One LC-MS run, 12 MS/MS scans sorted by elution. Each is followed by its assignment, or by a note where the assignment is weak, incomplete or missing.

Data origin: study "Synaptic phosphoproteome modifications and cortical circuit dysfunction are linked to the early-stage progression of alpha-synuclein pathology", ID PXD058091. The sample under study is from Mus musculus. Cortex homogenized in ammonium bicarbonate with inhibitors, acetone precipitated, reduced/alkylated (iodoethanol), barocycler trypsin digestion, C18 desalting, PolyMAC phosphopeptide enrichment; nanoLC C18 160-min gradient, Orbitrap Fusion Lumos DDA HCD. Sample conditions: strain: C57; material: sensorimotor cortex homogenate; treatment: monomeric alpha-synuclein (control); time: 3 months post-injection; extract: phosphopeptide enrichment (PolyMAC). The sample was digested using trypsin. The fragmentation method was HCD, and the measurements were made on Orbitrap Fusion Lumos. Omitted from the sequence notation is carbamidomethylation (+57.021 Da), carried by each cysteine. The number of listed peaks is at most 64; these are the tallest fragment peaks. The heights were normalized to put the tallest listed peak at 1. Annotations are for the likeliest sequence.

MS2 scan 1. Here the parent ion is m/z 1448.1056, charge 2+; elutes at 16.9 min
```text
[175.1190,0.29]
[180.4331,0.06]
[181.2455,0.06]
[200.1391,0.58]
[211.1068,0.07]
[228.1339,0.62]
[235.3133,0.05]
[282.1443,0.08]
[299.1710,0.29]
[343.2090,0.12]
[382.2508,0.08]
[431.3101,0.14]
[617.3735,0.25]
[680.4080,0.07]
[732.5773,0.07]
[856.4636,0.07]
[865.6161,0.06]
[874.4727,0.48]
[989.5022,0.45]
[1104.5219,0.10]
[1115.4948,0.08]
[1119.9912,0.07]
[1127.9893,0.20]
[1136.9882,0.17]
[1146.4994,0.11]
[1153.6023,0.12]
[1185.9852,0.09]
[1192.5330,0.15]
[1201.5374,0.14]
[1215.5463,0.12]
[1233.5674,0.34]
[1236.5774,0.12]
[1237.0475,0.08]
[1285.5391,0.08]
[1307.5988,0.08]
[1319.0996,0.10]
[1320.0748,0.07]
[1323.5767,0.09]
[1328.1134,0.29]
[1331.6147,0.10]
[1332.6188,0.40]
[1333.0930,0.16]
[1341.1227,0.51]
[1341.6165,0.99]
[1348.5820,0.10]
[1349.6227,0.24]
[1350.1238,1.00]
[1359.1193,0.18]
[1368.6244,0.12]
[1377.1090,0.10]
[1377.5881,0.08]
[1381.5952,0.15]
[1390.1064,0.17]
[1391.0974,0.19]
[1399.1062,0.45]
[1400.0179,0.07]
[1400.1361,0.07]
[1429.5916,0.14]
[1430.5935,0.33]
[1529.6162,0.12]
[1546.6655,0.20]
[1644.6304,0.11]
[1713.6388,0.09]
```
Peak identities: 175.12 [y1], 431.31 [y3], 617.37 [y5], 874.47 [y7], 989.50 [y8], 1104.52 [y9], 1233.57 [y10], 1348.58 [y11], 1644.63 [y13], 228.13 [b2], 299.17 [b3], 680.41 [b7], 856.46 [y7-H2O], 1215.55 [y10-H2O], 1546.67 [y13-H3PO4], 1185.99 [y21-H3PO4++], 1285.54 [y23-H3PO4++], 211.11 [b2-NH3], 282.14 [b3-NH3], 200.14 [a2], 1399.11 [precursor-H3PO4++]
Sequence: NLAKPGVTSTS[Phospho]DS[Phospho]EDEDDQEGEKKR - 0.30 / NLAKPGVTS[Phospho]TSDS[Phospho]EDEDDQEGEKKR - 0.30 / NLAKPGVTST[Phospho]SDS[Phospho]EDEDDQEGEKKR - 0.15 / NLAKPGVT[Phospho]STSDS[Phospho]EDEDDQEGEKKR - 0.15
Too few site-determining ions to place the modification firmly.

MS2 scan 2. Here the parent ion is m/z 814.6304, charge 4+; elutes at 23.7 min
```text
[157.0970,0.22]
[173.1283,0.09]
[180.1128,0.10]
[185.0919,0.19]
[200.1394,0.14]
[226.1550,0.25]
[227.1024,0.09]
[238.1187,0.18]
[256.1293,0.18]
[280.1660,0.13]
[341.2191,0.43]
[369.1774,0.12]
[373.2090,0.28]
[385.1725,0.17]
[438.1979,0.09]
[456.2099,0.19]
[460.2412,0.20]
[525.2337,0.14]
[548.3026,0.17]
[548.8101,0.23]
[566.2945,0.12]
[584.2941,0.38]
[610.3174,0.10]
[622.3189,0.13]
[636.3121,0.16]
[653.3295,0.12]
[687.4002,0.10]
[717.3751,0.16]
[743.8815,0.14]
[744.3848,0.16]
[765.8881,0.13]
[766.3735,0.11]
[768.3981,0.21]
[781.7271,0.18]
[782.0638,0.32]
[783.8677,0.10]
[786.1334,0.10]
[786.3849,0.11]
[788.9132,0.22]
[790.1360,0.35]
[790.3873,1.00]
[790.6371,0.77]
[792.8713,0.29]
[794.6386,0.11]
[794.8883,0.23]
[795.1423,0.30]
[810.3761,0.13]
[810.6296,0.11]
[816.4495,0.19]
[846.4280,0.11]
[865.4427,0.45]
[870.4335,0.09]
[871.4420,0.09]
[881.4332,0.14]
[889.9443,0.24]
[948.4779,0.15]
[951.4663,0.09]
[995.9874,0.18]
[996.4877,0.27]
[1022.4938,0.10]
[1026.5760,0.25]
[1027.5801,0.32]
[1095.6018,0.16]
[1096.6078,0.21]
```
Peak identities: 768.40 [y7], 788.91 [y15++], 846.43 [y16++], 889.94 [y17++], 995.99 [y19++], 792.87 [y29++++], 881.43 [y17-NH3++], 584.29 [b11-H3PO4++], 173.13 [a2], 790.14 [precursor-H3PO4++++], 810.38 [precursor-NH3++++], 790.39 [precursor-H3PO4++++ isotope], 790.64 [precursor-H3PO4++++ 2nd isotope], 810.63 [precursor-NH3++++ isotope], 996.49 [y19++ isotope]
Sequence: SLCRPGPSSRS[Phospho]PDSDSVSPGPQRPPPSSQR - 0.30 / S[Phospho]LCRPGPSSRSPDSDSVSPGPQRPPPSSQR - 0.20 / something unlisted - 0.50
Too few site-determining ions to place the modification firmly.

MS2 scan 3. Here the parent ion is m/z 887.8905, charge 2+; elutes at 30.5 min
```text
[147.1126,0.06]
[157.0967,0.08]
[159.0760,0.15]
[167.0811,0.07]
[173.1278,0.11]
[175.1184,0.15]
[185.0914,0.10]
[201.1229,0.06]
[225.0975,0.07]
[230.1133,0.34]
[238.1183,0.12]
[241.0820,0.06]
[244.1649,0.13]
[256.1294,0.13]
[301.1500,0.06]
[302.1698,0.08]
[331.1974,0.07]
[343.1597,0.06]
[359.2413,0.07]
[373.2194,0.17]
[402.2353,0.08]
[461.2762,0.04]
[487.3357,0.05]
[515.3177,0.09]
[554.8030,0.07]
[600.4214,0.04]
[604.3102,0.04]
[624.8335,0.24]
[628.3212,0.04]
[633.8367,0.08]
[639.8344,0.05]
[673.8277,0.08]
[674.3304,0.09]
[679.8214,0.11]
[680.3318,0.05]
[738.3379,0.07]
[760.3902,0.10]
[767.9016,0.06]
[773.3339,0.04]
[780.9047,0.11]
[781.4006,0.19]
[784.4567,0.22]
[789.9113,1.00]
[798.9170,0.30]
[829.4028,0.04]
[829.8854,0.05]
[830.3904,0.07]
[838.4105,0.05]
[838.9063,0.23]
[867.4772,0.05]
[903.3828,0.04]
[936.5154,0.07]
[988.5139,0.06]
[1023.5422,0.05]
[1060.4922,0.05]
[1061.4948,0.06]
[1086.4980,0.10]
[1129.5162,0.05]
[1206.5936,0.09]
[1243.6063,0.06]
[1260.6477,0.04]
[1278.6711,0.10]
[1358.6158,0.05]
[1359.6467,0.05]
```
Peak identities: 147.11 [y1], 244.16 [y2], 331.20 [y3], 402.24 [y4], 515.32 [y5], 784.46 [y8], 773.33 [y15++], 159.08 [b2], 230.11 [b3], 301.15 [b4], 238.12 [int ASP-H2O], 256.13 [int ASP]
Sequence: SAAAPS[Phospho]ASST[Phospho]PTAIASPK - 0.35 / SAAAPSAS[Phospho]ST[Phospho]PTAIASPK - 0.25 / SAAAPSASS[Phospho]T[Phospho]PTAIASPK - 0.15 / SAAAPS[Phospho]AS[Phospho]STPTAIASPK - 0.05 / something unlisted - 0.20
Too few site-determining ions to place the modification firmly.

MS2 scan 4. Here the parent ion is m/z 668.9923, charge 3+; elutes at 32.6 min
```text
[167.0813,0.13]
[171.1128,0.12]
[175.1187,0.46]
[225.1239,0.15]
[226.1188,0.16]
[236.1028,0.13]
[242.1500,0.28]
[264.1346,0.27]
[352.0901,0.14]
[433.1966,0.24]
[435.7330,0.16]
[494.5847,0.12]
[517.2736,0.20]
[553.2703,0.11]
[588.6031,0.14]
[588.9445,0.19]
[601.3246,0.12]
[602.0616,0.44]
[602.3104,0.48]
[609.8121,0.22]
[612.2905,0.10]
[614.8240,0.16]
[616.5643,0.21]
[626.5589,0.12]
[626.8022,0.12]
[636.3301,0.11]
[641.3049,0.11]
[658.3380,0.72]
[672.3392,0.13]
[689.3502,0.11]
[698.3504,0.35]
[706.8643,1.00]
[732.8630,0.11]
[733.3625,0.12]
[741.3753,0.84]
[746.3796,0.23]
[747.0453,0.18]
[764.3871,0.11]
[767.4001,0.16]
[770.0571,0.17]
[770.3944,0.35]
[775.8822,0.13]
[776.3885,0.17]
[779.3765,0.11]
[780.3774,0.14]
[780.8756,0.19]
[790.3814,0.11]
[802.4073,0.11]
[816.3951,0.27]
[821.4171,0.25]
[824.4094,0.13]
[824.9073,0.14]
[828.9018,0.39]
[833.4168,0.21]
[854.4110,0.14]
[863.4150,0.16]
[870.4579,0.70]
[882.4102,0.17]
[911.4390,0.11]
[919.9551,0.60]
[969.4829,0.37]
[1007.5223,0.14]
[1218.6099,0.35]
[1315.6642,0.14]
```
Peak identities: 175.12 [y1], 870.46 [y7], 435.73 [y7++], 1007.52 [y8], 1218.61 [y10], 609.81 [y10++], 1315.66 [y11], 658.34 [y11++], 706.86 [y12++], 882.41 [y15++], 588.60 [y15+++], 242.15 [b2], 698.35 [y12-NH3++], 741.38 [y13-H3PO4++], 833.42 [y15-H3PO4++], 225.12 [b2-NH3], 636.33 [precursor-H3PO4+++], 226.12 [int QP], 352.09 [int PSS[Phospho]]
Sequence: IQPSS[Phospho]PPPNHPSNHLFR - 0.85 / something unlisted - 0.15

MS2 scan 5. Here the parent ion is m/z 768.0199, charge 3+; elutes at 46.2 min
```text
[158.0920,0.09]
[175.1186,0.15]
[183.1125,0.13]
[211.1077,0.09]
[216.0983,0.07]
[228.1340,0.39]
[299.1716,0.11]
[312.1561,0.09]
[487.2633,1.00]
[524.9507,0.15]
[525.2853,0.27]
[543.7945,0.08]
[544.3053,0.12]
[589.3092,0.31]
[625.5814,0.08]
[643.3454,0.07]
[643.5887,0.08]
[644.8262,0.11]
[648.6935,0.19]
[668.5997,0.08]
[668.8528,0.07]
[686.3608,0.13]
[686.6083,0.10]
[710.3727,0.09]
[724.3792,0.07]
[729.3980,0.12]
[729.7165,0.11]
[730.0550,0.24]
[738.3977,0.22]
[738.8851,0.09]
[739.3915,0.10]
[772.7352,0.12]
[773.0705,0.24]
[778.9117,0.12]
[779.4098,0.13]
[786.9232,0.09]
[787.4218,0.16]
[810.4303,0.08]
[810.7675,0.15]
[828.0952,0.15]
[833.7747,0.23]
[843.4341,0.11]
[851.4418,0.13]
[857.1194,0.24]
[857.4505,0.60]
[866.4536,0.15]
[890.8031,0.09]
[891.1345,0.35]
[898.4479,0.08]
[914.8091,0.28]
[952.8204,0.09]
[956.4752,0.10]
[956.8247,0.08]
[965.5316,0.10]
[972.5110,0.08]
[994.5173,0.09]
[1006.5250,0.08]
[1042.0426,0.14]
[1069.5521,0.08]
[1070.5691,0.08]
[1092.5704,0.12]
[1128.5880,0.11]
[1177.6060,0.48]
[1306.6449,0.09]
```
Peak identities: 175.12 [y1], 738.40 [y7], 866.45 [y8], 965.53 [y9], 1177.61 [y11], 589.31 [y11++], 1306.64 [y12], 710.37 [y13++], 216.10 [b2], 158.09 [y1-NH3], 644.83 [y12-H2O++], 312.16 [b3-NH3]
Sequence: QSLS[Phospho]SADNLEPDVQGHQVAAR - 0.45 / QSLSS[Phospho]ADNLEPDVQGHQVAAR - 0.40
Too few site-determining ions to place the modification firmly.

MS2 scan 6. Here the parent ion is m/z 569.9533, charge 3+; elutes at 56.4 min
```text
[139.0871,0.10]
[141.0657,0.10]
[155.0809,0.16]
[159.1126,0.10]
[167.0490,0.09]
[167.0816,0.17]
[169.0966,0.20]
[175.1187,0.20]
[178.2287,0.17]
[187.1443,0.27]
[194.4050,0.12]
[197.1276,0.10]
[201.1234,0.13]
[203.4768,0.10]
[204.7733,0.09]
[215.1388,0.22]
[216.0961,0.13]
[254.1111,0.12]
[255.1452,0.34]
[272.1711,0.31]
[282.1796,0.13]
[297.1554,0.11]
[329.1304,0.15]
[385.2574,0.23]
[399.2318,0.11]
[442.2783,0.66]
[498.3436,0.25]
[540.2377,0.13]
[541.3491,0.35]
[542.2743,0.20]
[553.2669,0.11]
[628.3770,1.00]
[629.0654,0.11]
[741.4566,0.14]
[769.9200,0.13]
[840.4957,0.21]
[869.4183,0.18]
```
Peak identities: 175.12 [y1], 272.17 [y2], 385.26 [y3], 442.28 [y4], 541.35 [y5], 628.38 [y6], 741.46 [y7], 255.15 [y2-NH3], 869.42 [b8-H3PO4], 201.12 [int LS]
Sequence: S[Phospho]NSKDIQNLSVGLPR - 0.55 / SNS[Phospho]KDIQNLSVGLPR - 0.40
Too few site-determining ions to place the modification firmly.

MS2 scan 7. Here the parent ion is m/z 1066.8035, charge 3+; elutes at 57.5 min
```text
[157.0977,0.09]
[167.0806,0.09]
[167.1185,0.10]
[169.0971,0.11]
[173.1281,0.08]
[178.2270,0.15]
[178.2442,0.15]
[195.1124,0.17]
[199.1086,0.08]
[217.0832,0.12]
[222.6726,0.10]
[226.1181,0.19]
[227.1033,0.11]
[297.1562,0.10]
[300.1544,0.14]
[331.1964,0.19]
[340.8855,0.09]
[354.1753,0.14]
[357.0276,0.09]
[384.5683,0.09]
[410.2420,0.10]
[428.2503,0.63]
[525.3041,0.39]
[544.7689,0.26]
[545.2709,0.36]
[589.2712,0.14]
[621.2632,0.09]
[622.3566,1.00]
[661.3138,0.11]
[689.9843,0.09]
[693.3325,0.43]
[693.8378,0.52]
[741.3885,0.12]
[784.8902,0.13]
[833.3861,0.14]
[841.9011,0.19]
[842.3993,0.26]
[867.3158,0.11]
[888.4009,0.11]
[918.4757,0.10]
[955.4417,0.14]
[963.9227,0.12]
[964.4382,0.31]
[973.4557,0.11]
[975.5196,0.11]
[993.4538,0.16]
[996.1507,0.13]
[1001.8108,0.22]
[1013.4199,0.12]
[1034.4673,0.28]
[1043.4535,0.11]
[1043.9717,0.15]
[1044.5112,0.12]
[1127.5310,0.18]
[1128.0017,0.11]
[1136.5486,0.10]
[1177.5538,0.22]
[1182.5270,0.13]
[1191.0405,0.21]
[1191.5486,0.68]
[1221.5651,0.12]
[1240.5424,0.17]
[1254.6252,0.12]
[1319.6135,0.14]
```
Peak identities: 331.20 [y3], 428.25 [y4], 525.30 [y5], 622.36 [y6], 975.52 [y10], 544.77 [b9++], 157.10 [y3-H2O++], 410.24 [y4-H2O], 693.33 [b12-H3PO4++], 226.12 [int GPA], 297.16 [int PAQ], 354.18 [int GPAQ], 693.84 [b12-H3PO4++ isotope]
Sequence: MGRFPVREDLS[Phospho]DVT[Phospho]DEDTGPAQPPPPSK - 0.80 / MGRFPVREDLS[Phospho]DVTDEDT[Phospho]GPAQPPPPSK - 0.10
Too few site-determining ions to place the modification firmly.

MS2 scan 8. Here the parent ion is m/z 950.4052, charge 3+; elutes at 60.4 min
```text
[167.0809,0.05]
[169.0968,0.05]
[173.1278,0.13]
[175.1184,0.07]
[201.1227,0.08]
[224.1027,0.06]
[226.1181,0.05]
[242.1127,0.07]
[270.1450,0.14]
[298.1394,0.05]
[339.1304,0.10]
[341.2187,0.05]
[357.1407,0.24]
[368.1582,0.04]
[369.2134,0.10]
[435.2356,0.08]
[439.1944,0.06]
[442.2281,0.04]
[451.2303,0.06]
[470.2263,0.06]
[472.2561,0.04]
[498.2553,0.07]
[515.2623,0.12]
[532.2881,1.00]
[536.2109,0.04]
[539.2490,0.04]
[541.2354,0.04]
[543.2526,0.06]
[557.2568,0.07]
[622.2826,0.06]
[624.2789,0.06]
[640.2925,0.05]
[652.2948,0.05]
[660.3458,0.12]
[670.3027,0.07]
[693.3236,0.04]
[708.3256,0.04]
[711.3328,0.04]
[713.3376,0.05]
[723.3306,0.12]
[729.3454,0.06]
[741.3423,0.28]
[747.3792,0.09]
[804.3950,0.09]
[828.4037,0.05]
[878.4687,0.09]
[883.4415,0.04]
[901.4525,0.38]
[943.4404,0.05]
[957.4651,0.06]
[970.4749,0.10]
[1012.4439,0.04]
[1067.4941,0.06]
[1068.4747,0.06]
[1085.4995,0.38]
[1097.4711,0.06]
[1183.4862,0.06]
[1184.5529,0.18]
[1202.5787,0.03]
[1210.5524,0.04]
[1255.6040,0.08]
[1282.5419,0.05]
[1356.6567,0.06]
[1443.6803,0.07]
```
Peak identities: 175.12 [y1], 435.24 [y3], 532.29 [y4], 660.35 [y5], 747.38 [y6], 804.40 [y7], 901.45 [y8], 451.23 [y8++], 1183.49 [y10], 1282.54 [y11], 201.12 [b2], 515.26 [y4-NH3], 883.44 [y8-H2O], 442.23 [y8-H2O++], 970.47 [y9-H3PO4], 1085.50 [y10-H3PO4], 543.25 [y10-H3PO4++], 1255.60 [y12-H3PO4], 1356.66 [y13-H3PO4], 1443.68 [y14-H3PO4], 270.15 [b3-H3PO4], 369.21 [b4-H3PO4], 498.26 [b5-H3PO4], 670.30 [b7-H3PO4], 741.34 [b8-H3PO4], 1097.47 [b12-H3PO4], 1210.55 [b13-H3PO4], 173.13 [a2], 169.10 [int AP], 224.10 [int PGS-H2O], 226.12 [int QP], 242.11 [int PGS], 357.14 [int PGSD], 470.23 [int PGSDL], 557.26 [int PGSDLS]
Sequence: TVS[Phospho]VEGDAPGSDLSTAVDS[Phospho]PGSQPPYR - 0.80 / TVSVEGDAPGS[Phospho]DLSTAVDS[Phospho]PGSQPPYR - 0.15
Too few site-determining ions to place the modification firmly.

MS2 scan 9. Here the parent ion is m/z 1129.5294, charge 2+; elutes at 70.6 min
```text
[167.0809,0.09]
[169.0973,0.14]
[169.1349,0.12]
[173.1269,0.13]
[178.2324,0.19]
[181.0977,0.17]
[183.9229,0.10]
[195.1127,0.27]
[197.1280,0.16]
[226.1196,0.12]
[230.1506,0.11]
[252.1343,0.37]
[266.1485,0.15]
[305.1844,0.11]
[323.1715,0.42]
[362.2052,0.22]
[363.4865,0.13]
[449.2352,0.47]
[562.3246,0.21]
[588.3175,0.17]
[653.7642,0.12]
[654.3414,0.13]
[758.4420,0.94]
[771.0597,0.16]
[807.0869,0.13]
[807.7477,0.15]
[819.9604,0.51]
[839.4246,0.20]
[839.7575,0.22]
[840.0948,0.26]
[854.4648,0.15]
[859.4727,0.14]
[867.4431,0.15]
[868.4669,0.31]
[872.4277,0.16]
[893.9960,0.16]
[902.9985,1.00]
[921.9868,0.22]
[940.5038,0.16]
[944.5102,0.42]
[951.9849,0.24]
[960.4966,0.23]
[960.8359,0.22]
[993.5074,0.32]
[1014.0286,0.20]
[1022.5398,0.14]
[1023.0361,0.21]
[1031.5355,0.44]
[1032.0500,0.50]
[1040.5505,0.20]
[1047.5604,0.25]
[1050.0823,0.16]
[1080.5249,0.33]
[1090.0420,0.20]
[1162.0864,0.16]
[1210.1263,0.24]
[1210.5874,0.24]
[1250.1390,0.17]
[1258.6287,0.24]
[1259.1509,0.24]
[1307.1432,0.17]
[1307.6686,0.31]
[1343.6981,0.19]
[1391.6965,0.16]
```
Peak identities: 305.18 [y3], 362.21 [y4], 449.24 [y5], 562.32 [y6], 758.44 [y8], 819.96 [y16++], 951.98 [y18++], 230.15 [y2-H2O], 854.46 [y17-H3PO4++], 903.00 [y18-H3PO4++], 993.51 [y19-H2O++], 1080.52 [precursor-H3PO4++]
Sequence: S[Phospho]STPS[Phospho]PERQVASIPVLSGGTK - 0.55 / SST[Phospho]PS[Phospho]PERQVASIPVLSGGTK - 0.20 / S[Phospho]STPSPERQVAS[Phospho]IPVLSGGTK - 0.10 / SST[Phospho]PSPERQVAS[Phospho]IPVLSGGTK - 0.05 / something unlisted - 0.10
Too few site-determining ions to place the modification firmly.

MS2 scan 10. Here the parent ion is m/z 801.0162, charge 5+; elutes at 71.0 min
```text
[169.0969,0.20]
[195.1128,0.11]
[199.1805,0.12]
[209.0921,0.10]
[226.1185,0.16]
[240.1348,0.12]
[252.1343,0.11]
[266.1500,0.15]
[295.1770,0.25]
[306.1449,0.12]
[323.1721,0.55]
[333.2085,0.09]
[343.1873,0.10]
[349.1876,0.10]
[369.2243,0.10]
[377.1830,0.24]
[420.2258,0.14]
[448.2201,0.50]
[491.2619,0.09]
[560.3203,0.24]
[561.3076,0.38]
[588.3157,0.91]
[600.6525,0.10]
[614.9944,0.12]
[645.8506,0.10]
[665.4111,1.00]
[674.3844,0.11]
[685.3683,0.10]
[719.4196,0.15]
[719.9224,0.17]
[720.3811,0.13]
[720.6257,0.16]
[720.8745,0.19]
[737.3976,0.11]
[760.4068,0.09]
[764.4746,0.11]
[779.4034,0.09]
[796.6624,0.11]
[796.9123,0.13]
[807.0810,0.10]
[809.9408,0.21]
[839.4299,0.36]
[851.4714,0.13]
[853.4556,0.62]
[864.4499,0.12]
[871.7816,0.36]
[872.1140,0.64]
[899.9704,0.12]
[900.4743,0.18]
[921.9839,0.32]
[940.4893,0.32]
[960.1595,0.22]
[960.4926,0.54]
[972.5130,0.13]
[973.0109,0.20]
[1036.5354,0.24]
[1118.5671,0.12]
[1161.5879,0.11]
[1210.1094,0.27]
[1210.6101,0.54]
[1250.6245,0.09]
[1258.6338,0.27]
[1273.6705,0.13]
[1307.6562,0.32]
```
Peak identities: 369.22 [y3], 665.41 [y6], 333.21 [y6++], 764.47 [y7], 719.42 [y14++], 899.97 [y17++], 737.40 [y21+++], 209.09 [b2], 306.14 [b3], 377.18 [b4], 448.22 [b5], 561.31 [b6], 674.38 [b7], 349.19 [a4], 420.23 [a5], 240.13 [int PAA], 266.15 [int PPA], 719.92 [y14++ isotope], 900.47 [y17++ isotope]
Sequence: [Gln->pyro-Glu]-QPPAALIKPASS[Phospho]PPSQSASPVKPPS[Phospho]PGTPALHVPAKPPR - 0.40 / [Gln->pyro-Glu]-QPPAALIKPASSPPSQSAS[Phospho]PVKPPS[Phospho]PGTPALHVPAKPPR - 0.10 / [Gln->pyro-Glu]-QPPAALIKPAS[Phospho]SPPSQSASPVKPPS[Phospho]PGTPALHVPAKPPR - 0.10 / [Gln->pyro-Glu]-QPPAALIKPASS[Phospho]PPSQSAS[Phospho]PVKPPSPGTPALHVPAKPPR - 0.10 / something unlisted - 0.30
Too few site-determining ions to place the modification firmly.

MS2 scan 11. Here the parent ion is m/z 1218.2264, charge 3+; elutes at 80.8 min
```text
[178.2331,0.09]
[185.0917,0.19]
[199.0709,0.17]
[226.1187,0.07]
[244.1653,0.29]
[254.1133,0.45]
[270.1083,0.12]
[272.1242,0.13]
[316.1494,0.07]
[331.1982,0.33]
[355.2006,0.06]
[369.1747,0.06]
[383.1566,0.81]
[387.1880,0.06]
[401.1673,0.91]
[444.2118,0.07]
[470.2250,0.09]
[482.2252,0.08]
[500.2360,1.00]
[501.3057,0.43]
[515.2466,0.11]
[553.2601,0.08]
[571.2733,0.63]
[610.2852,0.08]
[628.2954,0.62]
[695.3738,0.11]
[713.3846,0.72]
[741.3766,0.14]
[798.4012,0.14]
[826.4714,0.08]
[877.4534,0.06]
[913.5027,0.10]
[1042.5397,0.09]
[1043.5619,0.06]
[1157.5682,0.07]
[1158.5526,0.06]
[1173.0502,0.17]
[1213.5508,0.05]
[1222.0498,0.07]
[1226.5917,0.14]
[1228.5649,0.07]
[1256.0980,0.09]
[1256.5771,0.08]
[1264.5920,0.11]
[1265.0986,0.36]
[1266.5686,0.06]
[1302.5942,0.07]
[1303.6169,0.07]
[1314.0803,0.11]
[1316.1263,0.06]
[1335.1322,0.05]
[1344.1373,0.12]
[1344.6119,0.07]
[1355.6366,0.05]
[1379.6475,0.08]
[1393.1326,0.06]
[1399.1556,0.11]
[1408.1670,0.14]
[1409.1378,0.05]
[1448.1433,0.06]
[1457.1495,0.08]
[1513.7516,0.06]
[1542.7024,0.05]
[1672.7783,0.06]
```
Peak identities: 244.17 [y2], 331.20 [y3], 501.31 [y5], 713.38 [y7], 826.47 [y8], 913.50 [y9], 1042.54 [y10], 1157.57 [y11], 185.09 [b2], 272.12 [b3], 401.17 [b4], 500.24 [b5], 571.27 [b6], 628.30 [b7], 741.38 [b8], 798.40 [b9], 695.37 [y7-H2O], 1226.59 [y12-H3PO4], 1672.78 [y16-H3PO4], 1264.59 [y25-H3PO4++], 1448.14 [y29-NH3++], 254.11 [b3-H2O], 383.16 [b4-H2O], 482.23 [b5-H2O], 553.26 [b6-H2O], 610.29 [b7-H2O], 270.11 [int PDG], 316.15 [int SEV], 355.20 [int GLSP], 369.17 [int PSPS], 387.19 [int ASEV], 470.23 [int PDGLS]
Sequence: [Acetyl]-AASEVAGLGAGTPSPSESSALCASKS[Phospho]DESLPDGLSPK - 0.70 / [Acetyl]-AASEVAGLGAGTPSPSESSALCAS[Phospho]KSDESLPDGLSPK - 0.10 / [Acetyl]-AASEVAGLGAGTPS[Phospho]PSESSALCASKSDESLPDGLSPK - 0.05
Too few site-determining ions to place the modification firmly.

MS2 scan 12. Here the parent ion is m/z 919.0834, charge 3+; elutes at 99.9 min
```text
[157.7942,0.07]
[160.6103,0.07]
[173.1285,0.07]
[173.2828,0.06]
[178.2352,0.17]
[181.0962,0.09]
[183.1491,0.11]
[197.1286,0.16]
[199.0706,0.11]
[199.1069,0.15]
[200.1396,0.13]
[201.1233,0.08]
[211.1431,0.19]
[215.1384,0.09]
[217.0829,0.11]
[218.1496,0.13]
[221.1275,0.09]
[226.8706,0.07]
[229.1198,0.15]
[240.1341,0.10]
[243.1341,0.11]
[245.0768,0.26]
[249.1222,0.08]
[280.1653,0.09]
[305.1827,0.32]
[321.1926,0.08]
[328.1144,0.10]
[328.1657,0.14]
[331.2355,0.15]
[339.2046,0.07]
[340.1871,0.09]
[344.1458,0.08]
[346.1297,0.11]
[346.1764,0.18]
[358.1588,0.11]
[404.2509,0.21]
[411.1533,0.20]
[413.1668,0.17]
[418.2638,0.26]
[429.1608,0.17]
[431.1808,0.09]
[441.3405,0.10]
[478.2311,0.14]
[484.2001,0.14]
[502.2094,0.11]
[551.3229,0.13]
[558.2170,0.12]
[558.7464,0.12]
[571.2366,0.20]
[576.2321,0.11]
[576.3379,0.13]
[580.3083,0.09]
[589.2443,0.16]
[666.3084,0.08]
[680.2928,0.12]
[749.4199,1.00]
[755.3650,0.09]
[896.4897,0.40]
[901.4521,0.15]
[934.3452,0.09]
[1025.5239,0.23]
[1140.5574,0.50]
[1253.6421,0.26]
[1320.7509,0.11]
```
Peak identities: 218.15 [y2], 305.18 [y3], 404.25 [y4], 551.32 [y5], 749.42 [y7], 896.49 [y8], 1025.52 [y9], 1140.56 [y10], 1253.64 [y11], 217.08 [b2], 200.14 [y2-H2O], 201.12 [y2-NH3], 199.07 [b2-H2O], 328.11 [b3-H2O], 429.16 [b4-H2O], 576.23 [b5-H2O], 181.10 [int PT-H2O], 183.15 [int PI-CO], 199.11 [int PT], 211.14 [int PI], 215.14 [int IE-CO], 221.13 [int TF-CO], 229.12 [int ID], 243.13 [int IE], 245.08 [int DE], 249.12 [int TF], 328.17 [int FPT-H2O], 340.19 [int PIE], 346.18 [int FPT], 358.16 [int IDE]
Sequence: ESETFSDSS[Phospho]PIEIIDEFPTFVSAK - 0.65 / ESETFSDS[Phospho]SPIEIIDEFPTFVSAK - 0.15 / ESETFS[Phospho]DSSPIEIIDEFPTFVSAK - 0.05 / something unlisted - 0.15
Too few site-determining ions to place the modification firmly.